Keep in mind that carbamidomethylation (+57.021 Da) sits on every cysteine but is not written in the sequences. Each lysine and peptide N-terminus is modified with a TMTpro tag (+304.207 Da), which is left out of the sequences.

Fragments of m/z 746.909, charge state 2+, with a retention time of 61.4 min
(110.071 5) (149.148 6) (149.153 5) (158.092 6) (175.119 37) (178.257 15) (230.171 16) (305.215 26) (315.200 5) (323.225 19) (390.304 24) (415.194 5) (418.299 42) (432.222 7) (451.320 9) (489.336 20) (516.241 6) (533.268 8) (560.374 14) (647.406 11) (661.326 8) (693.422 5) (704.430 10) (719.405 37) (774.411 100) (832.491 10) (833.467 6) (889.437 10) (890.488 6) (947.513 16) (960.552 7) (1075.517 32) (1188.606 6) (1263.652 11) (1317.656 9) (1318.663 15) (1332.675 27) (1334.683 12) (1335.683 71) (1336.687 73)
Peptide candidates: {"IWDLQTGAER": 0.99}
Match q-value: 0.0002
Protein match: Coronin-7 (Coro7, Q9D2V7)
Neutral mass: 1491.803 Da
Peaks accounted for: y1-NH3 = 158.092; y1 = 175.119; intact tag = 305.215; a1 = 390.304; y4-NH3 = 415.194; b1 = 418.299; y4 = 432.222; y5-NH3 = 516.241; y5 = 533.268; y6 = 661.326; b3 = 719.405; y7 = 774.411; b4 = 832.491; y8 = 889.437; b5 = 960.552; y9 = 1075.517

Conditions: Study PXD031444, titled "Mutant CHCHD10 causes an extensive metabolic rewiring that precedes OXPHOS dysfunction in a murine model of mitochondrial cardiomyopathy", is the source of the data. The origin of the sample is Mus musculus. Experimental condition: material: heart. Protease used: trypsin. Which instrument and fragmentation? Orbitrap Fusion Lumos and HCD.